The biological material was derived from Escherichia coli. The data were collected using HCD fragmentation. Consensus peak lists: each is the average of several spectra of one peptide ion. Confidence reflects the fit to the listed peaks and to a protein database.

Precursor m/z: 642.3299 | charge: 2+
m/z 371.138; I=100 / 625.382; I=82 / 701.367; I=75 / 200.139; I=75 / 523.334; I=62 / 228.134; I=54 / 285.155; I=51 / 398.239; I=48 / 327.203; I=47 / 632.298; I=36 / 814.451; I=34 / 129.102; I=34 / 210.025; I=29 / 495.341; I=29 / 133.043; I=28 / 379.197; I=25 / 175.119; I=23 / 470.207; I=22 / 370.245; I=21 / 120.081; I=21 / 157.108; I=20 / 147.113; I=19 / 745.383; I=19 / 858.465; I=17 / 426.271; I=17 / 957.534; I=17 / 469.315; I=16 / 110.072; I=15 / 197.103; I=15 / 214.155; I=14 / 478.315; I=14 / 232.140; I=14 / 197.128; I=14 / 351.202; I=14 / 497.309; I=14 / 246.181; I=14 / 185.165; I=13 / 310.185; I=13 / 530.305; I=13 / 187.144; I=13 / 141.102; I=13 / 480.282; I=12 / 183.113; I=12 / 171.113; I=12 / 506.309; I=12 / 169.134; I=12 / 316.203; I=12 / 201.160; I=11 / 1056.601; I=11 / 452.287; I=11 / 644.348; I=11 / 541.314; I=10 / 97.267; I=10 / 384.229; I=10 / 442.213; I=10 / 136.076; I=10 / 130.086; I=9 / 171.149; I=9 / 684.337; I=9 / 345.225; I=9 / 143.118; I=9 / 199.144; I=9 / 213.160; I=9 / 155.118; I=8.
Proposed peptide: Q(pyro)VC(cam)VLGNGQLGR [99%]
Mods: cyclisation to pyroglutamate on Q1 and carbamidomethylation on C3 | Chemical formula: C53H90N18O17S | Calculated monoisotopic mass: 1282.6452 Da | Bonds covered: 8 of 11 | Stretches of unproven order: Q1-C3, G8-Q9
Fragment matches: 133.043 immonium C(cam), 157.108 y1-H2O, 175.119 y1, 183.113 a2, 232.140 y2, 285.155 internal LGN, 345.225 y3, 371.138 b3, 384.229 internal VLGN, 442.213 a4, 470.207 b4, 530.305 y5, 644.348 y6, 684.337 y7-NH3, 701.367 y7, 814.451 y8